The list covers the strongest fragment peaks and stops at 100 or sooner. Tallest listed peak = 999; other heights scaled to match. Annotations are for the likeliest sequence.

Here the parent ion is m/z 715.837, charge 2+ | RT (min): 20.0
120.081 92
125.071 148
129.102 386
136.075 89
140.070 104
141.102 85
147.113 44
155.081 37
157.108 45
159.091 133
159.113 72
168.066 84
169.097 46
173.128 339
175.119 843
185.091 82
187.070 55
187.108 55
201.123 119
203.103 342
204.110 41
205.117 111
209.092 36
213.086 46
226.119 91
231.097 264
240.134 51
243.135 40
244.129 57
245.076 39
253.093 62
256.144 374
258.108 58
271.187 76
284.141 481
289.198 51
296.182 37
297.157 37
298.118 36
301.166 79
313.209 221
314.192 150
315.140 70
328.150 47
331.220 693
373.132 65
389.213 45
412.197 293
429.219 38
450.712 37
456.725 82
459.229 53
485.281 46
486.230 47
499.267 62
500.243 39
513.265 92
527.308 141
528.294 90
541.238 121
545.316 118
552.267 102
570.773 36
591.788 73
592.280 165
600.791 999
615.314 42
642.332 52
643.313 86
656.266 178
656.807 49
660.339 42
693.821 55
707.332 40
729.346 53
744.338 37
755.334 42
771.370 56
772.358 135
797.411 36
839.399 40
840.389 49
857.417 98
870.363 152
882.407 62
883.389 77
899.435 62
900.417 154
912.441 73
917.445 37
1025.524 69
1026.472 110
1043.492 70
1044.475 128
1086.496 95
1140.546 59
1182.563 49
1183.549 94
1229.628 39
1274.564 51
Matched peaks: [(175.12, "y1"), (331.22, "y2"), (545.32, "y4"), (660.34, "y5"), (917.45, "y7"), (459.23, "y7^2"), (552.27, "y8^2"), (600.79, "y9^2"), (231.10, "b2"), (328.15, "b3"), (157.11, "y1-H2O"), (313.21, "y2-H2O"), (314.19, "y2-NH3"), (429.22, "y3-NH3"), (527.31, "y4-H2O"), (528.29, "y4-NH3"), (642.33, "y5-H2O"), (643.31, "y5-NH3"), (771.37, "y6-H2O"), (772.36, "y6-NH3"), (899.44, "y7-H2O"), (900.42, "y7-NH3"), (450.71, "y7-NH3^2"), (1086.50, "y8-NH3"), (1182.56, "y9-H2O"), (1183.55, "y9-NH3"), (591.79, "y9-H2O^2"), (592.28, "y9-NH3^2"), (213.09, "b2-H2O"), (203.10, "a2"), (245.08, "int(ED)"), (256.14, "int(PW-CO)"), (258.11, "int(QE)"), (284.14, "int(PW)"), (412.20, "int(PWQ)"), (486.23, "int(DVDR)"), (541.24, "int(EPWQ)"), (656.27, "int(PWQED)"), (755.33, "int(PWQEDV)"), (159.09, "imm W")]
Ranking:
- TEPWQEDVDRR	99%
PTMs: none
Elemental formula: C60H91N19O22
Intensity explained: 61%
Residues whose order the peaks leave open: T1-E2, Q5-E6, V8-D9

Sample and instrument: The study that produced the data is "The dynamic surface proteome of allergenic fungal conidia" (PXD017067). Sample details: organism: Alternaria alternata; material: resting conidia. Protein digestion was performed with trypsin. Spectrometer: Q Exactive.